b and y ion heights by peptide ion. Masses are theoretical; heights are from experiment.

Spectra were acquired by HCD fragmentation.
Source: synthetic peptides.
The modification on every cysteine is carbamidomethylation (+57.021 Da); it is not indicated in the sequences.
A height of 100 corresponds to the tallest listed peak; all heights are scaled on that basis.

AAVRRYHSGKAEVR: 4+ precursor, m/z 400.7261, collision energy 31
143.081 5 b2
175.119 36 y1
237.637 11 y4^2
274.187 100 y2
277.680 9 b5^2
285.496 4 b7^3
301.685 5 y5^2
330.195 6 y6^2
359.211 3 b6^2
373.711 9 y7^2
376.212 34 b10^3
399.892 44 b11^3
403.230 97 y3
427.741 20 b7^2
442.241 4 y8^2
442.906 6 b12^3
471.257 14 b8^2
474.267 99 y4
499.768 71 b9^2
510.287 8 y13^3
563.815 93 b10^2
599.334 6 b11^2
602.362 6 y5
659.383 6 y6
663.855 3 b12^2
746.416 5 y7

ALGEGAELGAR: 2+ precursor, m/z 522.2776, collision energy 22
175.119 2 y1
185.128 52 b2
242.150 13 b3
246.156 2 y2
303.178 13 y3
371.193 20 b4
401.706 2 y8^2
416.262 10 y4
428.214 3 b5
430.217 26 y9^2
486.759 19 y10^2
499.251 5 b6
545.304 16 y5
616.341 10 y6
628.294 4 b7
673.363 55 y7
741.378 4 b8
802.405 11 y8
859.427 100 y9

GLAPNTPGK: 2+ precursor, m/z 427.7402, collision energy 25
171.113 62 b2
242.150 26 b3
301.187 11 y3
307.169 51 y6^2
342.687 54 y7^2
402.235 3 y4
516.278 6 y5
613.330 100 y6
684.367 52 y7

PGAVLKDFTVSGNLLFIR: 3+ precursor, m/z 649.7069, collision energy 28
155.081 9 b2
175.119 9 y1
226.119 17 b3
288.203 6 y2
325.187 22 b4
341.200 2 b7^2
414.734 4 b8^2
435.271 34 y3
438.271 26 b5
460.272 3 y8^2
465.258 8 b9^2
509.806 1 y9^2
514.792 6 b10^2
548.355 56 y4
558.308 6 b11^2
566.366 5 b6
586.819 3 b12^2
643.841 18 b13^2
661.440 17 y5
681.393 4 b7
691.377 3 y12^2
700.383 12 b14^2
755.425 6 y13^2
756.925 2 b15^2
775.482 18 y6
811.967 8 y14^2
828.461 5 b8
832.504 44 y7
861.501 9 y15^2
897.020 9 y16^2
919.536 100 y8
925.530 21 y17^2
929.509 22 b9
1018.604 18 y9
1028.578 12 b10
1115.609 1 b11
1119.652 6 y10
1266.720 1 y11
1286.674 1 b13
1381.747 2 y12

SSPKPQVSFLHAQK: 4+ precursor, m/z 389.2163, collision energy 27
147.113 11 y1
175.071 37 b2
242.137 7 y4^2
275.171 5 y2
298.679 4 y5^2
346.208 23 y3
372.214 3 y6^2
385.549 15 y10^3
415.730 9 y7^2
428.247 11 y11^3
460.598 30 y12^3
465.264 5 y8^2
483.267 25 y4
489.609 6 y13^3
529.293 4 y9^2
577.819 100 y10^2
596.352 13 y5
641.867 8 y11^2
743.420 10 y6
830.452 24 y7
929.520 23 y8
1057.579 4 y9

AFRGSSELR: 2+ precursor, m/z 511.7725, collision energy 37
175.119 57 y1
219.113 11 b2
288.203 100 y2
368.175 2 b7^2
375.214 12 b3
402.720 7 y7^2
432.235 2 b4
476.254 4 y8^2
504.278 6 y4
519.267 4 b5
591.310 10 y5
606.299 13 b6
648.331 67 y6
735.342 98 b7
804.432 1 y7
848.426 12 b8